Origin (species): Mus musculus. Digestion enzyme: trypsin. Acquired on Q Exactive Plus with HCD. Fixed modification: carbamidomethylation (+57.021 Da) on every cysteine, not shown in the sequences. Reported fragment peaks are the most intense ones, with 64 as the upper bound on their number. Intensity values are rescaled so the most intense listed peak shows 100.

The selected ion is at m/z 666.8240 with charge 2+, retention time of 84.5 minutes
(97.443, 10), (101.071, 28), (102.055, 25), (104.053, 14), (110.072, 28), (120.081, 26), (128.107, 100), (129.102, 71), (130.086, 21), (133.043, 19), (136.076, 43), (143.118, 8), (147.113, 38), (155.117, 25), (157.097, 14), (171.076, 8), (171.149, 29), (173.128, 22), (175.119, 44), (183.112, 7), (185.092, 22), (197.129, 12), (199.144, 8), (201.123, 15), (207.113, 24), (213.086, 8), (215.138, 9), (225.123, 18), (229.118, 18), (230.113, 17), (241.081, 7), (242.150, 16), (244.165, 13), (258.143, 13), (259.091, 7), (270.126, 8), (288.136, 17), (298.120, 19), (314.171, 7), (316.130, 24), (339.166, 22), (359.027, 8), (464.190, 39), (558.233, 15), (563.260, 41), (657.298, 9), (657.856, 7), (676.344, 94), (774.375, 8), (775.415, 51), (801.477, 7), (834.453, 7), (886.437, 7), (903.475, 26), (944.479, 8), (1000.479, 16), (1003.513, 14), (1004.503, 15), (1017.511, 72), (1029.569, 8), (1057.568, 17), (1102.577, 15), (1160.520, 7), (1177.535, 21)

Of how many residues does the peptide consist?
Residue count: 10.

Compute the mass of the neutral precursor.
Using (m/z − 1.00728) × 2, the mass is 1331.633 Da.

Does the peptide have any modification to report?
Yes (acetylation on the N-terminus).

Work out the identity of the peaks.
175.119 y1+ +R; 464.190 y3+ +CE; 563.260 y4+ +V; 676.344 y5+ +L; 775.415 y6+ +V; 903.475 y7+ +Q; 1017.511 y8+ +N; 1177.535 y9+ +C; 316.130 b2+ +[+42.0106]-IC; 558.233 b4+ +NQ; 657.298 b5+ +V; 886.437 y7-NH3+; 1000.479 y8-NH3+; 1160.520 y9-NH3+; 298.120 b2-H2O+; 128.107 a1+; 288.136 a2+; 101.071 Q immonium; 102.055 E immonium; 133.043 C(cam) immonium

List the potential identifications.
[+42.0106]-ICNQVLVCER
Est. probability: 85%
Also possible: something unlisted (prob. 15%)

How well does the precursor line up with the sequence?
Error +0.6 ppm vs. calculated m/z 666.8236.

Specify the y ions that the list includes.
y1, y3, y4, y5, y6, y7, y8 and y9.

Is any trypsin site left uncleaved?
None.

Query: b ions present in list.
b2, b4 and b5.